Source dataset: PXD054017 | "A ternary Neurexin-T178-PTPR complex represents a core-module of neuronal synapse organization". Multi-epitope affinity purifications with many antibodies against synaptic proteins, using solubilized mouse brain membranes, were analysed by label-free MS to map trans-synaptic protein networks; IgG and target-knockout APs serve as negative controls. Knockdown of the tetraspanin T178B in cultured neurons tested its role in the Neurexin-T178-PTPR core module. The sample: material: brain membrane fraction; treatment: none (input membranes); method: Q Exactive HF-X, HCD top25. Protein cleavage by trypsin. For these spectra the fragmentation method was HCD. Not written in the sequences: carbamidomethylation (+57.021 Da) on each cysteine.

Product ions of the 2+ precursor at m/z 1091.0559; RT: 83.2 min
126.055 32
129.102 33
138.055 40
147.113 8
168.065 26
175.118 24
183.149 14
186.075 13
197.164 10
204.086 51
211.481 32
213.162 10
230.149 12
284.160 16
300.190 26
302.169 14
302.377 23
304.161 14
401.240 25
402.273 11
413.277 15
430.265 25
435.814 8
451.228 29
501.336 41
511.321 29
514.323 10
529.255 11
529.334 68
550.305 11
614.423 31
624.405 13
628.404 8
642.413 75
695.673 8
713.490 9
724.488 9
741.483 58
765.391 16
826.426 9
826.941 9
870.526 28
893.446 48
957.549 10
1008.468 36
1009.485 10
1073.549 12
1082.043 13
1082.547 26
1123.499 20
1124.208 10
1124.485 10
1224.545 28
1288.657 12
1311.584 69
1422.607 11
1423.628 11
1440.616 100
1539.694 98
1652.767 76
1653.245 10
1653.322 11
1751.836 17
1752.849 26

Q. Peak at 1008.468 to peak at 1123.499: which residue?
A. A gap of 115.031 fits aspartate (D), residue mass 115.027.

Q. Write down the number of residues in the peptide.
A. Number of residues: 19.

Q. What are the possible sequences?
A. KTSLVIVESTDDQSQVFER
Confidence: 99%
Could also be: none close

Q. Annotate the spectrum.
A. 175.118 [y1], 213.162 [internal-LV], 230.149 [b2], 284.160 [internal-TSL-H2O], 300.190 [internal-SLV], 302.169 [internal-TSL], 304.161 [y2], 401.240 [internal-TSLV], 402.273 [a4], 413.277 [internal-SLVI], 430.265 [b4], 451.228 [y3], 501.336 [a5], 511.321 [b5-H2O], 529.334 [b5], 614.423 [a6], 624.405 [b6-H2O], 642.413 [b6], 713.490 [a7], 741.483 [b7], 765.391 [y6], 870.526 [b8], 893.446 [y7], 957.549 [b9], 1008.468 [y8], 1009.485 [y8 iso1], 1082.043 [precursor-H2O^2+], 1082.547 [precursor-NH3^2+], 1123.499 [y9], 1124.485 [y9 iso1], 1224.545 [y10], 1288.657 [b12], 1311.584 [y11], 1422.607 [y12-H2O], 1423.628 [y12-H2O iso1], 1440.616 [y12], 1539.694 [y13], 1652.767 [y14], 1751.836 [y15], 1752.849 [y15 iso1]

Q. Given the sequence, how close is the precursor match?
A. The deviation from the calculated m/z of 1091.0553 is +0.5 ppm.